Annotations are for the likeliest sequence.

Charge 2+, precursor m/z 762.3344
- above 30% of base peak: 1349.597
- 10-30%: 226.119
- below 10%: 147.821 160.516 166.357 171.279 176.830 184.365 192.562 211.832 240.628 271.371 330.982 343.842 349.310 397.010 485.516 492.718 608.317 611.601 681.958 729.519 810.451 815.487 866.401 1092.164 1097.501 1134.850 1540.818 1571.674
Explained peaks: 1349.60 -> y13 | 492.72 -> y9-NH3++
First choice: SSSSSSMSSAYTVSR - uncertain

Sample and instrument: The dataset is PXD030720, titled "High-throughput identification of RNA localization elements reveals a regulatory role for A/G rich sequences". The biological source of the sample is Mus musculus. Sample conditions: material: RNA pull-down eluate from differentiated neuronal cell lysate; extract: desthiobiotinylated RNA affinity purification. Digest: trypsin. The data come from Q Exactive HF. Fragment peaks have been charge-reduced to 1+ wherever their charge could be determined.